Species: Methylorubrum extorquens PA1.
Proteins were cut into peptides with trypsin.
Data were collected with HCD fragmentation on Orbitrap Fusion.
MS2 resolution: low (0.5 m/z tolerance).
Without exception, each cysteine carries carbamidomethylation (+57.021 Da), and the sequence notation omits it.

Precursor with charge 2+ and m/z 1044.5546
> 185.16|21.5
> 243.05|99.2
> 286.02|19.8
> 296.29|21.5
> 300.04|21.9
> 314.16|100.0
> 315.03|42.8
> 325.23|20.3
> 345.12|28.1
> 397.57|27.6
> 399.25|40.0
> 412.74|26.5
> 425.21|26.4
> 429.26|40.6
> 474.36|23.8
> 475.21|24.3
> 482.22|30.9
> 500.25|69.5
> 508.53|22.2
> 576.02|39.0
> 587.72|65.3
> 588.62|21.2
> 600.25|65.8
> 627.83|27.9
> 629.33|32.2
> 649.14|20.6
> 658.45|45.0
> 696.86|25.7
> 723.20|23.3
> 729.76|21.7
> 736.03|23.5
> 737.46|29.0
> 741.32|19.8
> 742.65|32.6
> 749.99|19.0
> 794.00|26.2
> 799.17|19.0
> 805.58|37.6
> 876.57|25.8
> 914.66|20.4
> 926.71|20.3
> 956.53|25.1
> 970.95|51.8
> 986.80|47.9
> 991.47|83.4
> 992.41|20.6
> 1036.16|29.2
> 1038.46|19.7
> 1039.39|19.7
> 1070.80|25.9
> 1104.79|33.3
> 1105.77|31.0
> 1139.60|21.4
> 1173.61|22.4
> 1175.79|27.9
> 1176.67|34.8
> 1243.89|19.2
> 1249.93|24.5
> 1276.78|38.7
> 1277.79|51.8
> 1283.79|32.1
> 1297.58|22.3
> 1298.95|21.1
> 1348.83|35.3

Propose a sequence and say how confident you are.
LEAIDAQATALDAFAIEGIR
Confidence: 99%

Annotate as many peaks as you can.
243.05 [b2] | 296.29 [b3-18] | 314.16 [b3] | 345.12 [y3] | 474.36 [y4] | 658.45 [y6] | 741.32 [b7] | 805.58 [y7] | 876.57 [y8] | 991.47 [y9] | 992.41 [y9 iso1] | 1104.79 [y10] | 1175.79 [y11] | 1276.78 [y12] | 1283.79 [b13]

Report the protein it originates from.
propionyl-CoA carboxylase (KEC54_16665, A0AAX3W9I0), residues 402 to 421.

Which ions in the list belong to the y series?
y3, y4, y6, y7, y8, y9, y10, y11 and y12.

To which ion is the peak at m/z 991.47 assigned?
m/z 991.47 is y9: the last 9 residues (DAFAIEGIR), charge 1+.